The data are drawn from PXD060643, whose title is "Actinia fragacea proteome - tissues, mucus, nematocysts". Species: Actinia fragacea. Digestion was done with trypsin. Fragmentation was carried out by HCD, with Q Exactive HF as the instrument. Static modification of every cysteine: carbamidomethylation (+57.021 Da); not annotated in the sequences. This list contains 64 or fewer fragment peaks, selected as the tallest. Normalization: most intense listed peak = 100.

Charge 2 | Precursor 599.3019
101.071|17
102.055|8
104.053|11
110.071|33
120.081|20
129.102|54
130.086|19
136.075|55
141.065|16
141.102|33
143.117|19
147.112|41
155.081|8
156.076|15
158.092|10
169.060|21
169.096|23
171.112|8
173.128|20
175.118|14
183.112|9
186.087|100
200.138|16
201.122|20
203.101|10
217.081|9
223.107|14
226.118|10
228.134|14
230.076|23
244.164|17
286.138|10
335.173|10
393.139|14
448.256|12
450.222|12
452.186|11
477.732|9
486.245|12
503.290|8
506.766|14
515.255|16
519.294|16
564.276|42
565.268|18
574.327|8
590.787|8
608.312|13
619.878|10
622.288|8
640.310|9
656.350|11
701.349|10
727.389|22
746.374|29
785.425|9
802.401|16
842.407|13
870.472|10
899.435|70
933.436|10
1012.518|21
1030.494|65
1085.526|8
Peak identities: 147.112 y1, 335.173 y3, 448.256 y4, 519.294 y5, 656.350 y6, 727.389 y7, 899.435 y9, 450.222 y9²⁺, 1012.518 y10, 506.766 y10²⁺, 186.087 b2, 129.102 y1-H2O, 130.086 y1-NH3, 169.060 b2-NH3, 158.092 a2, 590.787 precursor-NH3²⁺, 286.138 int. IGD, 104.053 immonium M, 110.071 immonium H
Match: ANIGDAHALGMK
Estimated probability: 99%
Theoretical neutral mass: 1196.5972 Da | Error: -6.6 ppm | Matched intensity: 40% | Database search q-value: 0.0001 | Source protein: alanine transaminase (LOC116300404, A0A6P8ICA3) | Precursor neutral mass: 1196.589 Da | Stretches of unproven order: A1-N2, G4-D5, G10-M11